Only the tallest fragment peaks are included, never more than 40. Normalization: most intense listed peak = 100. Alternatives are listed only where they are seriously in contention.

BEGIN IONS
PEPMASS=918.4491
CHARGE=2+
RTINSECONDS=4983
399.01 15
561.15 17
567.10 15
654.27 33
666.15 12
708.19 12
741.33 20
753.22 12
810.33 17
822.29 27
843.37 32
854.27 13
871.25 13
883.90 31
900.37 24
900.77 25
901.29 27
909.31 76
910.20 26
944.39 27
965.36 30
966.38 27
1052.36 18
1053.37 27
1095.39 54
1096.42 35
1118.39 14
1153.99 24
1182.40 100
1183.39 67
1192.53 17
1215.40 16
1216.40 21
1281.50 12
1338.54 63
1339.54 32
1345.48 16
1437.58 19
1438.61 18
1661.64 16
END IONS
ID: ADLVVGVSWSNFQEER
How sure: 0.99
Theoretical neutral mass: 1834.8850 Da; Mass error: -0.7 ppm; Bond coverage: 9 of 15; Precursor neutral mass: 1834.884 Da; Order not shown by the fragments: A1-V4, W9-S10, Q13-E15
Fragment ions: 561.15 y4 | 708.19 y5 | 822.29 y6 | 1095.39 y8 | 1182.40 y9 | 1281.50 y10 | 1338.54 y11 | 1437.58 y12 | 399.01 b4 | 654.27 b7 | 741.33 b8 | 1661.64 b15 | 1096.42 y8 isotope | 1183.39 y9 isotope | 1339.54 y11 isotope | 1438.61 y12 isotope

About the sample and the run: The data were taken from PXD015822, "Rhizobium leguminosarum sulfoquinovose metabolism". Source organism: Rhizobium cf. leguminosarum. Sample details: material: whole cell lysate; treatment: sulfoquinovose. Proteolysis: trypsin. Spectra from LTQ Orbitrap Elite, fragmentation method CID. Fragment m/z values are accurate only to about 0.5.